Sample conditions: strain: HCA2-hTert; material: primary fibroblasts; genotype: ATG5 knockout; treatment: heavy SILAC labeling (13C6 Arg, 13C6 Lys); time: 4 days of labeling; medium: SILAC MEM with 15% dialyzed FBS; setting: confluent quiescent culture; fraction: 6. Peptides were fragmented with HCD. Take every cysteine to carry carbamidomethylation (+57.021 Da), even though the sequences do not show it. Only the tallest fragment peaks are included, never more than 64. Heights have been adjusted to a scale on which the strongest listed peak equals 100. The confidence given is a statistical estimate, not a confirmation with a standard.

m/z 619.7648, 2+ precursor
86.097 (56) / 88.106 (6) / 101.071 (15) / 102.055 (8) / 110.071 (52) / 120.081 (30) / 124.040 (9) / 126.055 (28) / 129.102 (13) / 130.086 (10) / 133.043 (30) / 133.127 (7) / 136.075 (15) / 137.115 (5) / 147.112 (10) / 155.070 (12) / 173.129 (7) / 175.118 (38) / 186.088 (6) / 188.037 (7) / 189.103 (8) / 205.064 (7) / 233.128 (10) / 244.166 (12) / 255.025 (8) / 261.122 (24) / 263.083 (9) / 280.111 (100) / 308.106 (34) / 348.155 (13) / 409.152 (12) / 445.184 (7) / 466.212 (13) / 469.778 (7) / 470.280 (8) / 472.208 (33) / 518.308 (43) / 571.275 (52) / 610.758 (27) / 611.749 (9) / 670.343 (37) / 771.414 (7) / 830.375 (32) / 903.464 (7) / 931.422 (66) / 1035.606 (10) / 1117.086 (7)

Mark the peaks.
175.118 -> y1, 472.208 -> y3, 571.275 -> y4, 670.343 -> y5, 830.375 -> y6, 931.422 -> y7, 466.212 -> y7^2, 308.106 -> b2, 409.152 -> b3, 133.043 -> a1, 280.111 -> a2, 610.758 -> precursor-H2O^2, 110.071 -> Imm-H, 120.081 -> Imm-F

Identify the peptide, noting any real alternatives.
- CFTCVVCHR, 99%

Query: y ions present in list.
y1, y3, y4, y5, y6 and y7.

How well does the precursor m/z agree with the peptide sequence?
The theoretical value, m/z 619.7650, yields a relative error of -0.3 ppm.

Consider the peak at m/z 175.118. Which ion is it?
m/z 175.118 is assigned as y1, that is, the last residue (R), charge 1+.

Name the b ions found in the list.
b2 and b3.